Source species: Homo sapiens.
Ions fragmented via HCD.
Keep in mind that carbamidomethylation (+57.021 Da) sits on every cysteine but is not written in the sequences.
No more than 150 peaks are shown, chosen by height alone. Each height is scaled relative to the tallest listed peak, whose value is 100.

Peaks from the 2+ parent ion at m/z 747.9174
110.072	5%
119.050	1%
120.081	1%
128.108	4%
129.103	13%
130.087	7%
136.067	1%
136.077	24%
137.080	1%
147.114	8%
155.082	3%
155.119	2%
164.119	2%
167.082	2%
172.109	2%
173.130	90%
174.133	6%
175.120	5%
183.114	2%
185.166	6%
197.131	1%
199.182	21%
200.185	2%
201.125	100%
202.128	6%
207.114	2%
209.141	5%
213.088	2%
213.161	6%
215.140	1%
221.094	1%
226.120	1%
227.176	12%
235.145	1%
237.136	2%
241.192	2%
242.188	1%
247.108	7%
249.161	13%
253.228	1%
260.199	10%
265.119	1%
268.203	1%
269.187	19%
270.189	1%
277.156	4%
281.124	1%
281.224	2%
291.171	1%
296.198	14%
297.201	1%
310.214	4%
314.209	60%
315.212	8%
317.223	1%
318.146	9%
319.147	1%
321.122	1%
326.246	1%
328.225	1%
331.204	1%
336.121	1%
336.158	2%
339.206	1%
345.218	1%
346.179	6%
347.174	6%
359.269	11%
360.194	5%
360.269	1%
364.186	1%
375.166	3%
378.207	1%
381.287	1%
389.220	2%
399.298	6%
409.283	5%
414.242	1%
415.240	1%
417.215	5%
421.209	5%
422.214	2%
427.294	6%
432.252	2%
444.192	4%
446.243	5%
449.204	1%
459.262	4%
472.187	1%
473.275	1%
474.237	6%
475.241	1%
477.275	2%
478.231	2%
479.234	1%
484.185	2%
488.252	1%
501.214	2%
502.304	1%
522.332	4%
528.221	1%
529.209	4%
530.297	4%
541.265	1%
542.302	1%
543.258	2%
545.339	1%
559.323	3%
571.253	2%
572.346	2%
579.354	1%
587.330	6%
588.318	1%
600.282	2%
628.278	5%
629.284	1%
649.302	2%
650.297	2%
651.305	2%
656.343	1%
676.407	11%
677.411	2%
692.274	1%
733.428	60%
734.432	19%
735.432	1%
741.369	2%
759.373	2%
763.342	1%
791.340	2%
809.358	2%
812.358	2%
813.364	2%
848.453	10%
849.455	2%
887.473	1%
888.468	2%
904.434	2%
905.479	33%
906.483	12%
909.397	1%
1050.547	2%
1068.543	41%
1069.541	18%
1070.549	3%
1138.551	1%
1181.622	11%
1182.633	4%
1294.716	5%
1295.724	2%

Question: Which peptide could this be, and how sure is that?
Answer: {"TVLLYGN(deam)GPGYVLK": "firm"}

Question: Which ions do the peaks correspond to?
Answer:
- 201.125: b2
- 173.130: a2
- 314.209: b3
- 733.428: y7
- 1068.543: y10
- 905.479: y9
- 136.077: immonium Y
- 199.182: int. LL-CO
- 734.432: y7 13C
- 1069.541: y10 13C
- 296.198: b3-H2O
- 129.103: y1-H2O
- 249.161: int. LY-CO
- 227.176: int. LL
- 906.483: y9 13C
- 676.407: y6
- 1181.622: y11
- 359.269: y3
- 848.453: y8
- 260.199: y2
- 318.146: int. PGY
- 147.114: y1
- 315.212: b3 13C
- 130.087: y1-NH3
- 427.294: b4
- 174.133: a2 13C
- 213.161: int. VL
- 399.298: a4
- 202.128: b2 13C
- 185.166: int. VL-CO
- 409.283: b4-H2O
- 417.215: int. PGYV
- 1294.716: y12
- 1182.633: y11 13C
- 522.332: y4
- 277.156: int. LY
- 530.297: int. PGYVL
- 155.082: int. GP
- 1070.549: y10 13C2
- 375.166: int. GPGY
- 677.411: y6 13C
- 1295.724: y12 13C
- 849.455: y8 13C
- 200.185: int. LL-CO 13C
- 572.346: b5-H2O
- 183.114: b2-H2O
- 579.354: y5
- 221.094: int. YG
- 735.432: y7 13C2
- 336.121: int. YGN(deam)
- 242.188: y2-H2O
- 137.080: immonium Y 13C
- 326.246: int. VLL
- 319.147: int. PGY 13C
- 297.201: b3-H2O 13C
- 360.269: y3 13C
- 449.204: int. LYGN(deam)